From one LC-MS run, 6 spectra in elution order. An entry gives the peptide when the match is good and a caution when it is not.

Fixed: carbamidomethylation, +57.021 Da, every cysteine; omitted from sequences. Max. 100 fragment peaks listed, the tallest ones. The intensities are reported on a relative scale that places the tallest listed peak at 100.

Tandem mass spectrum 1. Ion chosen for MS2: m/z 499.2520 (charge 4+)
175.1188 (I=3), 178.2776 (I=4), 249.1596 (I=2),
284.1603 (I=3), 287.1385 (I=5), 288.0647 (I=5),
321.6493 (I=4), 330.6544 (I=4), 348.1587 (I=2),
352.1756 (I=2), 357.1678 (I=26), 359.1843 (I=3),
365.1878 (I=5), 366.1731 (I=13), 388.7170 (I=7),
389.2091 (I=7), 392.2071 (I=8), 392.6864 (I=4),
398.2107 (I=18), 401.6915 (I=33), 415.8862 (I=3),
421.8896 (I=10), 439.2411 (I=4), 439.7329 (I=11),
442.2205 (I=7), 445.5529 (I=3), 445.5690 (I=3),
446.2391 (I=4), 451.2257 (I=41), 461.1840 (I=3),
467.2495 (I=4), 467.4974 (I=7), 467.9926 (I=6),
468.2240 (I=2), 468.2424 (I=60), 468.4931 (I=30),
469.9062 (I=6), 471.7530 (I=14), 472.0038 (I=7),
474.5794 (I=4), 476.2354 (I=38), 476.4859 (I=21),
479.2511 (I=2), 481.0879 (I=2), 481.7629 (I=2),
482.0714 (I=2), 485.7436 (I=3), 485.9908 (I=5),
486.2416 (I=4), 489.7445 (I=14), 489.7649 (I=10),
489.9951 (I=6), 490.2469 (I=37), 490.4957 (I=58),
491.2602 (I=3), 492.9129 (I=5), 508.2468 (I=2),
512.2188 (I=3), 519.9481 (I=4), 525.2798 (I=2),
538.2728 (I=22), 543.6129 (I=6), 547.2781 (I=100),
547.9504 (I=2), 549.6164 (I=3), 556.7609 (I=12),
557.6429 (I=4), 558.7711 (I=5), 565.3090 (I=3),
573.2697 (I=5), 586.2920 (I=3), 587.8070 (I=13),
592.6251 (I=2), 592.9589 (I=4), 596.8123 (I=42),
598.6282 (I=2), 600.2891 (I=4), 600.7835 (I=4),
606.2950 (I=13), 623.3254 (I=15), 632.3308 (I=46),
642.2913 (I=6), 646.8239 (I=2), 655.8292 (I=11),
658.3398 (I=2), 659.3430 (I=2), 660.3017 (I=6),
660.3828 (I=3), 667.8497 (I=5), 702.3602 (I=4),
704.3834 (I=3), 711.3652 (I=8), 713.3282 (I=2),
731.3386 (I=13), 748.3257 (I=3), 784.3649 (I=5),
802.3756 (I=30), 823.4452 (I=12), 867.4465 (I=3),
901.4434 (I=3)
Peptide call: LSM[+15.9949]PQSAAVNTTPPHN[+0.9840]RR
Estimated probability: 0.60
Other candidates: LSM[+15.9949]PQSAAVN[+0.9840]TTPPHNRR (confidence 0.35)
Localization is not certain.
Fragment ions, taking the likeliest candidate: 175.1188: y1, 284.1603: b3-CH4SO, 348.1587: b3, 365.1878: y9+++, 389.2091: y6++, 398.2107: y10+++, 421.8896: y11+++, 439.7329: y7++, 445.5690: y12+++, 474.5794: y13+++, 538.2728: y9-H2O++, 547.2781: y9++, 549.6164: y15+++, 573.2697: b5, 587.8070: y10-H2O++, 596.8123: y10++, 598.6282: y16+++, 623.3254: y11-H2O++, 632.3308: y11++, 642.2913: b6-H2O, 660.3017: b6, 667.8497: y12++, 702.3602: y13-H2O++, 711.3652: y13++, 713.3282: b7-H2O, 731.3386: b7, 784.3649: b8-H2O, 802.3756: b8, 901.4434: b9

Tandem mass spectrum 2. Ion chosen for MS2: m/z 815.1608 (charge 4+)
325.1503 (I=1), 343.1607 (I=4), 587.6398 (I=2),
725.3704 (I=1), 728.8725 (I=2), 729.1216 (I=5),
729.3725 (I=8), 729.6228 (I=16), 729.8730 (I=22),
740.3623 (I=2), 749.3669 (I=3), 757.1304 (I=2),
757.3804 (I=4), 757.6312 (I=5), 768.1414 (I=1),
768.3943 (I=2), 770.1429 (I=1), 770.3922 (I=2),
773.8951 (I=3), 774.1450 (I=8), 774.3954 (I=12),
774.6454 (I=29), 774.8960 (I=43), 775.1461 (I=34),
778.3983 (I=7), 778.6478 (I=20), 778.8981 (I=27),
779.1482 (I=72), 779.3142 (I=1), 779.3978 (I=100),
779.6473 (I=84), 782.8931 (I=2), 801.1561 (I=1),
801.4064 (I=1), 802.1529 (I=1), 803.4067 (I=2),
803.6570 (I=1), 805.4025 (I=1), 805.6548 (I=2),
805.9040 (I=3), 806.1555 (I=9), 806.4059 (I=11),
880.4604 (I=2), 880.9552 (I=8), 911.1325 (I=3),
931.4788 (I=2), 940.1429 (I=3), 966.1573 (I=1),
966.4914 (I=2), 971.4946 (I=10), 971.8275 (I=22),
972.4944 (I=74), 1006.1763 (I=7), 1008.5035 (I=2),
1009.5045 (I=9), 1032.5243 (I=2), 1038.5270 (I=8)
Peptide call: GSPTPSGTRPTTGQATPQSQ[+0.9840]QPPKPPEQSRR
Estimated probability: 0.30
Other candidates: GSPTPSGTRPTTGQATPQSQQ[+0.9840]PPKPPEQSRR (confidence 0.25); GSPTPSGTRPTTGQATPQSQQPPKPPEQ[+0.9840]SRR (confidence 0.25); GSPTPSGTRPTTGQATPQ[+0.9840]SQQPPKPPEQSRR (confidence 0.05); something else (confidence 0.15)
Localization is not certain.
Fragment ions, taking the likeliest candidate: 325.1503: b4-H2O, 343.1607: b4, 587.6398: y15+++, 749.3669: b16++, 768.3943: y13++, 779.1482: y29++++, 779.3978: y29++++ isotope, 779.6473: y29++++ 2nd isotope, 806.4059: y22+++, 880.9552: y15++, 911.1325: y25+++, 931.4788: y16++, 940.1429: y26+++, 972.4944: y27+++, 1006.1763: y28+++, 1038.5270: y29+++

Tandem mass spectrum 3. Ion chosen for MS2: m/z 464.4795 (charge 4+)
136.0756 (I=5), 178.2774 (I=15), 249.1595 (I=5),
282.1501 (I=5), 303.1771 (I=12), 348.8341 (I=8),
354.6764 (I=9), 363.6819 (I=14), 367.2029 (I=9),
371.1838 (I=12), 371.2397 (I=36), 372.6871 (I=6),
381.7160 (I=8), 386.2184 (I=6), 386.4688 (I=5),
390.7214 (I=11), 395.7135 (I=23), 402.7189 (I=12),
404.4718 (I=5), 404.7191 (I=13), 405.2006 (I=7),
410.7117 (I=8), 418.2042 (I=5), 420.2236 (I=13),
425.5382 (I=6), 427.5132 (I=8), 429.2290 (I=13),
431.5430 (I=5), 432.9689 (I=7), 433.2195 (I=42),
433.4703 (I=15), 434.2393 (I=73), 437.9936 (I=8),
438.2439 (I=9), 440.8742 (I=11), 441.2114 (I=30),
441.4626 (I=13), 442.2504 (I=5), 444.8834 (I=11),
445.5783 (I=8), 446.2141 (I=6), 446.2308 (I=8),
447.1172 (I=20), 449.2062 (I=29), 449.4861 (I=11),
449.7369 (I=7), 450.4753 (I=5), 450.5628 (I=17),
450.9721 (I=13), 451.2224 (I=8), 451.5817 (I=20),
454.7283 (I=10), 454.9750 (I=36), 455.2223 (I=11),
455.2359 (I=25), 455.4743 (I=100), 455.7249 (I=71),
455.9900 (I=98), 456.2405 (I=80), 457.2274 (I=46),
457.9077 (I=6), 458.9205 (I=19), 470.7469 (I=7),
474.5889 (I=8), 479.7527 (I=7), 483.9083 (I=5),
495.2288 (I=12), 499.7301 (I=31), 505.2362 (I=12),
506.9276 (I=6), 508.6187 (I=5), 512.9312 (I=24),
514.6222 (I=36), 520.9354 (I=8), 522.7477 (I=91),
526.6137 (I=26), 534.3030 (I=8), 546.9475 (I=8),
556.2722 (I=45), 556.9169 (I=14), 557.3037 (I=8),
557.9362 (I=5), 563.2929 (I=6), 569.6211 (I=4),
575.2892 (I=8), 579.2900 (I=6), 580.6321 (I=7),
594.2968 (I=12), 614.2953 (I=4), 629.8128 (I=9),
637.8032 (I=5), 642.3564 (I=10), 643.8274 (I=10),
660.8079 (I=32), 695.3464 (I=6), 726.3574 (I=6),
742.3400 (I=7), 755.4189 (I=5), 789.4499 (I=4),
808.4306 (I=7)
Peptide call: no confident match

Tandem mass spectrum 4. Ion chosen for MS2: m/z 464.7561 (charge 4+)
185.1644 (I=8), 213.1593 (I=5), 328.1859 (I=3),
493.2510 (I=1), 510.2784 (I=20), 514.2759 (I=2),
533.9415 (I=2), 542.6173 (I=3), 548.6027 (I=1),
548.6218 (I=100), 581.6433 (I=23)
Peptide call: LVDPVDRKPTEIQW[+3.9949]R
Estimated probability: 0.35
Other candidates: something else (confidence 0.65)
Fragment ions: 185.1644: a2, 213.1593: b2, 328.1859: b3, 493.2510: y3, 510.2784: y12+++, 548.6218: y13+++, 581.6433: y14+++

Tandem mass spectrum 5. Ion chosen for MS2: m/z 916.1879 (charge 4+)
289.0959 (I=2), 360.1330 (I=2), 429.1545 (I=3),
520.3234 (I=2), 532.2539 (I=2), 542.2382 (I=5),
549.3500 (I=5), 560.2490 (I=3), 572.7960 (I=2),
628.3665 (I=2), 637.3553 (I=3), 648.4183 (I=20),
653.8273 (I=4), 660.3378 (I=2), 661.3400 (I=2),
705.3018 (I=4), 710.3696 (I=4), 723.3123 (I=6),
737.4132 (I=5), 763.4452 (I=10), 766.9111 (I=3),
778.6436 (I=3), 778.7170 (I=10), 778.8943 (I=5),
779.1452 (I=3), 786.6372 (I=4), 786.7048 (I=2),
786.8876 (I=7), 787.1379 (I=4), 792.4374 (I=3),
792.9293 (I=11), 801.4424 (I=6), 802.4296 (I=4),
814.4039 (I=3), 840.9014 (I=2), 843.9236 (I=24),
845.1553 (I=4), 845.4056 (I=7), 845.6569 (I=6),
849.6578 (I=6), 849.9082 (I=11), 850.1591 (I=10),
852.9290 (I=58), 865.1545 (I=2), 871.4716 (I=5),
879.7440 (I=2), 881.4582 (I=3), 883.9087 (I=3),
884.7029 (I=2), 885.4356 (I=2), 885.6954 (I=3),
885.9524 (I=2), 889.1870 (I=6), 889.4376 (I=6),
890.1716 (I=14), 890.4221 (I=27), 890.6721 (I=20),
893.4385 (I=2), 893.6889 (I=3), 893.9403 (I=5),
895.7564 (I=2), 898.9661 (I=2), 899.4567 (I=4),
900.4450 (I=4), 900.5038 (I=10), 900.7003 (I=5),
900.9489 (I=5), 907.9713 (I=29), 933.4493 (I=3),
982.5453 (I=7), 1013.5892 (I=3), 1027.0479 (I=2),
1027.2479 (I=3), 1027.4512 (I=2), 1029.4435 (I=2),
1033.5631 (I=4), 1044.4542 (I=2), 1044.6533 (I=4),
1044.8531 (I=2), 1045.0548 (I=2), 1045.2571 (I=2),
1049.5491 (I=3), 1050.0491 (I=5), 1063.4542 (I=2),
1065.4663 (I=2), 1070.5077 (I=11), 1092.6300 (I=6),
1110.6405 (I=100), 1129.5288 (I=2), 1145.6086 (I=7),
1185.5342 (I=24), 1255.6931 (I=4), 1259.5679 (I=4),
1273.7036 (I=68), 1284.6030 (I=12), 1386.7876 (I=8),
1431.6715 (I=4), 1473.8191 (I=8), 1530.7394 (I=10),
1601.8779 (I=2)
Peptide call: unassigned

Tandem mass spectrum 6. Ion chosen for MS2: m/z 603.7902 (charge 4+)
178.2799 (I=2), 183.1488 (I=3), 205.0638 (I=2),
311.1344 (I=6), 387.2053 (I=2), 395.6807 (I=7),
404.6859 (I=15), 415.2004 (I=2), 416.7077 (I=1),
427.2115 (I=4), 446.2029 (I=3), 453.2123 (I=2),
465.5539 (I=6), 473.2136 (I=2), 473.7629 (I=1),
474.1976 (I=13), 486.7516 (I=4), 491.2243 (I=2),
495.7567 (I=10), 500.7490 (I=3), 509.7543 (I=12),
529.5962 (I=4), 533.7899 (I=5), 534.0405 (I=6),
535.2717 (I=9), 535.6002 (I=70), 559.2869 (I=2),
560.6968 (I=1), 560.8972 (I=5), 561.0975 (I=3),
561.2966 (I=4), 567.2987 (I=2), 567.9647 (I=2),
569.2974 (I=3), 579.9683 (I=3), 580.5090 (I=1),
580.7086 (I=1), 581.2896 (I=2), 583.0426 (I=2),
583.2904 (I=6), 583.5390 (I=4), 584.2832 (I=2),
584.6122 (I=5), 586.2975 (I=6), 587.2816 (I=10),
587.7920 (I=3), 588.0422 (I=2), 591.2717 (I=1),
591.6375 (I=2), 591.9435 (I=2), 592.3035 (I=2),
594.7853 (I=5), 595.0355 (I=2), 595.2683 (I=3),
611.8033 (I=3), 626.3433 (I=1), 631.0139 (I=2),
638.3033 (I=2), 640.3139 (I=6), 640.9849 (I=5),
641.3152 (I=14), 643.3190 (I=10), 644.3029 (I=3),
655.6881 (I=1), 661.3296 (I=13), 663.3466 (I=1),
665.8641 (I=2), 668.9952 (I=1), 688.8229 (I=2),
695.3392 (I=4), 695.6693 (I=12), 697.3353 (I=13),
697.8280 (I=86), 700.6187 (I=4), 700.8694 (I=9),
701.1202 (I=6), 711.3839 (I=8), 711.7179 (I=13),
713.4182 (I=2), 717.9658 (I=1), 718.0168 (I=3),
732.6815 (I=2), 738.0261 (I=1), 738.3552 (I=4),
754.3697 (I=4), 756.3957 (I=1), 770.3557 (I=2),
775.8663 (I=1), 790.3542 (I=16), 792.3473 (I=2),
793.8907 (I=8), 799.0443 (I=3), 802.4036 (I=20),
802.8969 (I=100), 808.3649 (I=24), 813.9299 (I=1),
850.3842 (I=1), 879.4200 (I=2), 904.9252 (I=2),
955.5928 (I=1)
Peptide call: QAQYLGM[+15.9949]PIN[+0.9840]GPFKPDHYRY
Estimated probability: 0.98
Other candidates: none in contention
Fragment ions: 205.0638: int. GM[+15.9949], 311.1344: b3-NH3, 415.2004: int. LGM[+15.9949]P, 427.2115: y10+++, 465.5539: y11+++, 473.2136: b4-H2O, 474.1976: b4-NH3, 491.2243: b4, 535.6002: y13+++, 584.6122: y14+++, 586.2975: b5-H2O, 587.2816: b5-NH3, 587.7920: precursor-CH4SO++++, 588.0422: precursor-CH4SO++++ isotope, 611.8033: y9++, 638.3033: y4, 640.3139: y10++, 641.3152: y16+++, 643.3190: b6-H2O, 644.3029: b6-NH3, 661.3296: b6, 688.8229: y11-H2O++, 695.6693: y17+++, 697.8280: y11++, 738.3552: y18+++, 754.3697: y12++, 790.3542: b7-H2O, 793.8907: y13-H2O++, 802.8969: y13++, 808.3649: b7, 850.3842: y6, 879.4200: b16-NH3++, 904.9252: y15++

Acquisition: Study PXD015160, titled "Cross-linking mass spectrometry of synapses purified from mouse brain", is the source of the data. In terms of species, the sample is from Mus musculus. The sample: material: hippocampal synaptosomes; treatment: DSSO cross-linking. The enzyme used for digestion was trypsin. Mass spectrometer: LTQ Orbitrap. Fragmentation method: CID.